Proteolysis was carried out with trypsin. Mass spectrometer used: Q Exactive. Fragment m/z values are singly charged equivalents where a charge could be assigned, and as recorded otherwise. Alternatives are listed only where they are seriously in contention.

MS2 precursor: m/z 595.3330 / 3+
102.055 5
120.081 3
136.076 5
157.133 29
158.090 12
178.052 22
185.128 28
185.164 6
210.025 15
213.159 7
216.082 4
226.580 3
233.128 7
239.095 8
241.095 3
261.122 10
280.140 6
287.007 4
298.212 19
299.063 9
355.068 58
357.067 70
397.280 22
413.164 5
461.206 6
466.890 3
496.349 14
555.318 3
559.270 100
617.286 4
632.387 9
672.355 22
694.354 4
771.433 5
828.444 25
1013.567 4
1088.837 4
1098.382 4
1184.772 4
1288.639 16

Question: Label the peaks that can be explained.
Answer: 559.270 is y5+, 280.140 is y5++, 672.355 is y6+, 828.444 is y8+, 1288.639 is y12+, 694.354 is y13++, 185.128 is b2+, 298.212 is b3+, 397.280 is b4+, 496.349 is b5+, 1013.567 is b10+, 157.133 is a2+, 185.164 is int. IV-CO, 213.159 is int. IV, 233.128 is int. PY-CO, 261.122 is int. PY, 413.164 is int. PDEA, 461.206 is int. PYAE, 102.055 is imm(E), 136.076 is imm(Y)

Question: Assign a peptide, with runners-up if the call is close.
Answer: ALIVVPYAEGVIPDEAK (confidence 99%)

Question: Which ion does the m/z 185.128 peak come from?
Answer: The ion observed at m/z 185.128 is b2+. It represents the first 2 residues (AL), charge 1+.

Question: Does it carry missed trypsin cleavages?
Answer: It has none.

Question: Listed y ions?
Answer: y5, y6, y8, y12 and y13.